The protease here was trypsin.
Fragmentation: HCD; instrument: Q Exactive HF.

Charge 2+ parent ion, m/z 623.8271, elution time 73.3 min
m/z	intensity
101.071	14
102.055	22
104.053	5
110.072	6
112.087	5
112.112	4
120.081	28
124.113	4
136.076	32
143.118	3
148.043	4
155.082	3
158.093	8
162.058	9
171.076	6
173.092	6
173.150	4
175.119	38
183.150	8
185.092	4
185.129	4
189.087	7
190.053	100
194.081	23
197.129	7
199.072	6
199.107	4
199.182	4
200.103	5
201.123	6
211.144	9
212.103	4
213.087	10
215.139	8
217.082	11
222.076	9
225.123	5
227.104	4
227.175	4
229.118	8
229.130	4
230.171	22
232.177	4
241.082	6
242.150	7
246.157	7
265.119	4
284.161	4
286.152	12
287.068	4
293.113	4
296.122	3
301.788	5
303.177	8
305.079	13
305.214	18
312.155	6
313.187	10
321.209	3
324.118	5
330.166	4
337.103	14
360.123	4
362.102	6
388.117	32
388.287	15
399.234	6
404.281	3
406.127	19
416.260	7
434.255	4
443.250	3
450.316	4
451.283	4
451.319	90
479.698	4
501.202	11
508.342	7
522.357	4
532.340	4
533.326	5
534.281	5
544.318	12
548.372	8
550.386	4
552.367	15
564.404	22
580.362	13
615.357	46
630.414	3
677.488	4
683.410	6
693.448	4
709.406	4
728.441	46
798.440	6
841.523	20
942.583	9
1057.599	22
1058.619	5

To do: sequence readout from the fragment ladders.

The precursor at m/z 623.8271 with charge 2+ has a neutral mass of 1245.640 Da.

Reading the y ions from the C-terminus, with water plus a proton (19.018) as the start:
y1 175.119: +156.101 = R
y2 303.177: +128.058 = Q
y3 416.260: +113.083 = L/I
y4 544.318: +128.058 = Q
y5 615.357: +71.039 = A
y6 728.441: +113.084 = L/I
y7 841.523: +113.082 = L/I
y9 1057.599: +216.076 = possibly D + T, or E + S (order not shown)
The last y ion falls 189.05 short of MH+, which corresponds to M(+15.99) with the terminal +42.01

b series read N-terminus first; origin at a proton (1.007):
b1 190.053: +189.046 = M(+15.99) with the terminal +42.01
b2 305.079: +115.026 = D
b3 406.127: +101.048 = T

matched_peptide = [Acetyl]-M[Oxidation]DTLIAQLQR; calculated_mass = 1245.639 Da. The mass differences alone cannot distinguish L from I.

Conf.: near certain
Assignments:
* 175.119 = y(1)
* 303.177 = y(2)
* 416.260 = y(3)
* 544.318 = y(4)
* 615.357 = y(5)
* 728.441 = y(6)
* 841.523 = y(7)
* 1057.599 = y(9)
* 190.053 = b(1)
* 305.079 = b(2)
* 406.127 = b(3)
* 158.093 = y(1)-NH3
* 286.152 = y(2)-NH3
* 399.234 = y(3)-NH3
* 241.082 = b(2)-CH4SO
* 287.068 = b(2)-H2O
* 388.117 = b(3)-H2O
* 501.202 = b(4)-H2O
* 162.058 = a(1)
* 312.155 = internal-DTL-H2O
* 313.187 = internal-IAQ
* 330.166 = internal-DTL
* 443.250 = internal-DTLI
* 101.071 = immonium Q
* 104.053 = immonium M
* 112.087 = immonium R-NH3